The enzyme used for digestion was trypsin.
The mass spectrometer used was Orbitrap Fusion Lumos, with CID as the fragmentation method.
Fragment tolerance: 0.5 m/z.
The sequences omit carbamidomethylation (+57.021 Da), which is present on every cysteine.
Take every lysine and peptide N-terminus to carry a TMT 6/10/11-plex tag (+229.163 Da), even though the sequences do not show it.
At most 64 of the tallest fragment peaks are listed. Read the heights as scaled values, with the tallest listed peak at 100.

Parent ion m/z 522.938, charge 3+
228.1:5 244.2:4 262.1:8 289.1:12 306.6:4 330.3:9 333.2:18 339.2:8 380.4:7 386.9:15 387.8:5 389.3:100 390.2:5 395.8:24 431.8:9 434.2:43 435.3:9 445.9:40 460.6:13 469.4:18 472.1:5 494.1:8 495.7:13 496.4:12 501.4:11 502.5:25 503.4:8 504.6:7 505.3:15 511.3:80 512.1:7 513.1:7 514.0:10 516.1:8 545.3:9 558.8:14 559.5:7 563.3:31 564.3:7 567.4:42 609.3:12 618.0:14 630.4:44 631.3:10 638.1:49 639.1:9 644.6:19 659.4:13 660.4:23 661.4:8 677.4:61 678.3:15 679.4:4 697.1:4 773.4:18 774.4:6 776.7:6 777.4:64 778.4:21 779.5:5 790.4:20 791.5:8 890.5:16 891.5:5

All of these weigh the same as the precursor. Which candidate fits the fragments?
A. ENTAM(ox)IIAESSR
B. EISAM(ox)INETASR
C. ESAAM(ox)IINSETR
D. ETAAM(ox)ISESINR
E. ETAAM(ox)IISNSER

B, that is, EISAM(ox)INETASR.

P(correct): 0.99
Interpreted peaks: y2-H2O (244.2), y2 (262.1), y6-H2O++ (330.3), y3 (333.2), y6++ (339.2), b5++ (389.3), y7++ (395.8), y4 (434.2), y4 13C (435.3), b6++ (445.9), y8++ (469.4), y5-H2O (545.3), y5 (563.3), y5 13C (564.3), b8++ (567.4), b9++ (618.0), b4 (630.4), b4 13C (631.3), b10-H2O++ (644.6), y6-H2O (659.4), y6-NH3 (660.4), y6-NH3 13C (661.4), y6 (677.4), y6 13C (678.3), b11++ (697.1), y7-NH3 (773.4), y7-NH3 13C (774.4), b5 (777.4), b5 13C (778.4), y7 (790.4), y7 13C (791.5), b6 (890.5), b6 13C (891.5)